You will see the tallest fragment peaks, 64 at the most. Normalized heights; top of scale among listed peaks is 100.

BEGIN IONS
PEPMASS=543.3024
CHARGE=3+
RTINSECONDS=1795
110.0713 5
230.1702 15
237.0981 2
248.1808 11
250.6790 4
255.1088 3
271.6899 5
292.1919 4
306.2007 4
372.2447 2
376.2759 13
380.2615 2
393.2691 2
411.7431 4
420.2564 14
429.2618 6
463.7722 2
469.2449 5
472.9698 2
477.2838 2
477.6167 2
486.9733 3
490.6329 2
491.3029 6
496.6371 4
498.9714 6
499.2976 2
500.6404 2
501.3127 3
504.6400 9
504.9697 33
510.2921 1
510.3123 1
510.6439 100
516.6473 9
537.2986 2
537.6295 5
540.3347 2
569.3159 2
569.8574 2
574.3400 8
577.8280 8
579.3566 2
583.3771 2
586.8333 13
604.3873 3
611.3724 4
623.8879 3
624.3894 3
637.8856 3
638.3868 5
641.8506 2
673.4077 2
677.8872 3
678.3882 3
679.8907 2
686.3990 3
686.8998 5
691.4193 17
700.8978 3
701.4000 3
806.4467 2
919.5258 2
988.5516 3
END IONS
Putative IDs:
  [TMT6plex]-RRS[Phospho]LDSLDK[TMT6plex], 0.65
  [TMT6plex]-RRS[Phospho]LDSIDK[TMT6plex], 0.35
I/L variants: identical fragment masses.
Neutral mass: 1626.885 Da
Annotated peaks (first sequence):
- 230.1702: cleaved tag
- 271.6899: b(2)^2
- 306.2007: b(3)-98^2
- 376.2759: y(1)
- 420.2564: b(5)-98^2
- 463.7722: b(6)-98^2
- 469.2449: b(5)^2
- 491.3029: y(2)
- 510.6439: prec-98^3
- 537.2986: prec-18^3
- 537.6295: prec-17^3
- 577.8280: b(8)-98^2
- 604.3873: y(3)
- 673.4077: y(4)-18
- 691.4193: y(4)
- 806.4467: y(5)
- 919.5258: y(6)
- 988.5516: y(7)-98

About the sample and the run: This one is from Mus musculus. Digested with trypsin. The measurements were made on Orbitrap Fusion Lumos.